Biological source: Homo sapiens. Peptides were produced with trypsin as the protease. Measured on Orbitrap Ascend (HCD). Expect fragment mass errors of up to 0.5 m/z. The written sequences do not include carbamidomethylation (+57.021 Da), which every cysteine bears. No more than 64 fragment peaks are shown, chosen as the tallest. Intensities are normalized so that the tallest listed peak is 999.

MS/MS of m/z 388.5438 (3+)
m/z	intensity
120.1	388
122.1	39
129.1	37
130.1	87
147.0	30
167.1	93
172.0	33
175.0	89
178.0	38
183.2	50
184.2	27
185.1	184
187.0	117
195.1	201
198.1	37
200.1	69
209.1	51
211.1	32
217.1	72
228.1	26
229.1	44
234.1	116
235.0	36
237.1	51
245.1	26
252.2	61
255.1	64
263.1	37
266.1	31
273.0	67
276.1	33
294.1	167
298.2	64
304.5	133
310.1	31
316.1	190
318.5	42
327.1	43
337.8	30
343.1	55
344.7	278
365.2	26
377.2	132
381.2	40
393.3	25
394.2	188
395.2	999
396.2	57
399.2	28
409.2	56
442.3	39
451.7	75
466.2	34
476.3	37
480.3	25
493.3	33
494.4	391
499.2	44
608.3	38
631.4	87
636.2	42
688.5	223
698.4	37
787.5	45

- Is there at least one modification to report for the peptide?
  Yes, the peptide bears a heavy SILAC label on R10.

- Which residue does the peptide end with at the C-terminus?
  Arginine (R)

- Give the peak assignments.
  120.1	Imm-F
167.1	y1-H2O
185.1	y1
234.1	a2
245.1	b2-NH3
298.2	y2
316.1	y5++
344.7	y6++
377.2	b3 or y3-H2O
394.2	y7++
395.2	y3
396.2	y3 iso1
494.4	y4
631.4	y5
688.5	y6
787.5	y7

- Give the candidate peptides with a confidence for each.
  NFDVGHVPIR(+10)
Estimated probability: 99%
Alternative assignments: none

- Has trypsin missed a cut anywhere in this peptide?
  No missed sites.

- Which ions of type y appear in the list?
  y1, y2, y3, y4, y5, y6 and y7.

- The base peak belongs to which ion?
  mz=395.2; ion=y3; description=the last 3 residues (PIR), charge 1+